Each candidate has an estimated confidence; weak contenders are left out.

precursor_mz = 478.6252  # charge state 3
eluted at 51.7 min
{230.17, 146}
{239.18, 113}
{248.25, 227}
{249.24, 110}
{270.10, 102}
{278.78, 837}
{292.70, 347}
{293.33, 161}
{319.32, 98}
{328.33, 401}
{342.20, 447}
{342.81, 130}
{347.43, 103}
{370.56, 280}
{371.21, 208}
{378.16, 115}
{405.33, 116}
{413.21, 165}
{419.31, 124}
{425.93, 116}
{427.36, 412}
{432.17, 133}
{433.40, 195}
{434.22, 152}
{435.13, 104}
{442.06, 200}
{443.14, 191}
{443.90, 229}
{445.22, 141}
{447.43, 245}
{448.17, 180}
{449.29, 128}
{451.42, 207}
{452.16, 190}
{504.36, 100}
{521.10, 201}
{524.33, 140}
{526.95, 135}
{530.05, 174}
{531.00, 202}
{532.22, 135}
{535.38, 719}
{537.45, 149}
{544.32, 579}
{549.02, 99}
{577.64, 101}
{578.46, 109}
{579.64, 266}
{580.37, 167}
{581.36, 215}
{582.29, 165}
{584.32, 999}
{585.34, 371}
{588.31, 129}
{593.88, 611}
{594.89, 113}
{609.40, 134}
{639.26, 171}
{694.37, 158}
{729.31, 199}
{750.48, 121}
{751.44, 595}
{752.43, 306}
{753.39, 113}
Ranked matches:
1. LR(+6)NGHVGISFVPK(+4) (confident)
Share of listed intensity explained: 42%; Bond coverage: 6 of 12; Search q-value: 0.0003; From protein: Filamin-A (FLNA, P21333); Observed mass: 1432.854 Da; Order not fixed by the main ion series: L1-H5, S9-F10, P12-K13
Peak annotations:
{230.17, 146} = y2-H2O
{239.18, 113} = n/a
{248.25, 227} = y2 or a2
{249.24, 110} = n/a
{270.10, 102} = n/a
{278.78, 837} = n/a
{292.70, 347} = b5^2+
{293.33, 161} = n/a
{319.32, 98} = n/a
{328.33, 401} = n/a
{342.20, 447} = b6^2+
{342.81, 130} = n/a
{347.43, 103} = n/a
{370.56, 280} = n/a
{371.21, 208} = n/a
{378.16, 115} = n/a
{405.33, 116} = n/a
{413.21, 165} = n/a
{419.31, 124} = n/a
{425.93, 116} = y8^2+
{427.36, 412} = b8^2+
{432.17, 133} = n/a
{433.40, 195} = n/a
{434.22, 152} = n/a
{435.13, 104} = n/a
{442.06, 200} = n/a
{443.14, 191} = n/a
{443.90, 229} = n/a
{445.22, 141} = n/a
{447.43, 245} = n/a
{448.17, 180} = n/a
{449.29, 128} = n/a
{451.42, 207} = n/a
{452.16, 190} = n/a
{504.36, 100} = n/a
{521.10, 201} = n/a
{524.33, 140} = n/a
{526.95, 135} = n/a
{530.05, 174} = n/a
{531.00, 202} = n/a
{532.22, 135} = n/a
{535.38, 719} = b10-H2O^2+
{537.45, 149} = n/a
{544.32, 579} = b10^2+
{549.02, 99} = n/a
{577.64, 101} = n/a
{578.46, 109} = n/a
{579.64, 266} = n/a
{580.37, 167} = n/a
{581.36, 215} = y5
{582.29, 165} = n/a
{584.32, 999} = b5
{585.34, 371} = b5 iso1
{588.31, 129} = n/a
{593.88, 611} = b11^2+
{594.89, 113} = n/a
{609.40, 134} = n/a
{639.26, 171} = n/a
{694.37, 158} = y6
{729.31, 199} = n/a
{750.48, 121} = n/a
{751.44, 595} = y7
{752.43, 306} = y7 iso1
{753.39, 113} = n/a

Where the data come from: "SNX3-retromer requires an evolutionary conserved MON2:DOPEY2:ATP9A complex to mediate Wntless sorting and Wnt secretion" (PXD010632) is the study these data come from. Sample source (organism): Homo sapiens. The sample: strain: RPE-1; material: cell lysate; extract: GFP nanotrap immunoprecipitation; silac channels: GFP (light), GFP-SNX3 (medium), GFP-SNX12 (heavy). Enzymatic digestion was performed using trypsin. Mass spectrometer LTQ Orbitrap Velos, fragmentation CID. Fragment tolerance: 0.5 m/z.